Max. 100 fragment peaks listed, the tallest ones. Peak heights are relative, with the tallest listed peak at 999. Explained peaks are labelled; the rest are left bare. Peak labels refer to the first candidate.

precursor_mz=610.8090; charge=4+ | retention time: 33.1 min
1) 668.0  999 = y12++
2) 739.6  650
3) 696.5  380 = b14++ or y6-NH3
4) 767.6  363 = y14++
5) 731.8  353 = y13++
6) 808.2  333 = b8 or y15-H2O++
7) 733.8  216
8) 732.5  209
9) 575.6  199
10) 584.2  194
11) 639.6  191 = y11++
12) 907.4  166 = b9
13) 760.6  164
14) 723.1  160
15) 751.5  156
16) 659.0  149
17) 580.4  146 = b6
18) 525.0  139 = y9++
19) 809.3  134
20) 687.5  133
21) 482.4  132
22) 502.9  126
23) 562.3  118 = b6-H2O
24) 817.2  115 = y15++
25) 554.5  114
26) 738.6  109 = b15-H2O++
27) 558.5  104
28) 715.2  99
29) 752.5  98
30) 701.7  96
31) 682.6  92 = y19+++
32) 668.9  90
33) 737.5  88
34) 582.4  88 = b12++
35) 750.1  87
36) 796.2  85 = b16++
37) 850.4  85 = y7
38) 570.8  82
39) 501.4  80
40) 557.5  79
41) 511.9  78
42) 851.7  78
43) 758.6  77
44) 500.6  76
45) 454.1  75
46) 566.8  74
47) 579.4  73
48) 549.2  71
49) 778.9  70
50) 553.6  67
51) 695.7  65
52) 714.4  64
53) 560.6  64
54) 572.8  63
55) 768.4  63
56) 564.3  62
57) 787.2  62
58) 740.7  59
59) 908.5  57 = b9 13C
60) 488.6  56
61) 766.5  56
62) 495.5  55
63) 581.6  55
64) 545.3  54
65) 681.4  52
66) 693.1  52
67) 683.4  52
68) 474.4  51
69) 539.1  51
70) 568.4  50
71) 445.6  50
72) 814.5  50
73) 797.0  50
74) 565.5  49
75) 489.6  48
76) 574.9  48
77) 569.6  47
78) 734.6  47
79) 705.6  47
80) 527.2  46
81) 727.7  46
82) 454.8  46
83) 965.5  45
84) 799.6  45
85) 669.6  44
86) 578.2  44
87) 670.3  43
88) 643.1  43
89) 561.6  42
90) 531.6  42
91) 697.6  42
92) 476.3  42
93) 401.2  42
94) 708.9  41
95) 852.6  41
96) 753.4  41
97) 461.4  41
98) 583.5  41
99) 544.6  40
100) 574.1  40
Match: [+57.0215]-SPGPPSPMVAQGTQTPHRPSTPR [0.70]

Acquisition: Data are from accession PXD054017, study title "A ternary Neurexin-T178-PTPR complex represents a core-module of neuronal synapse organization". Organisms in this study: Mus musculus and Rattus norvegicus. Protease for the digest: trypsin. Fragment m/z values are accurate only to about 0.5.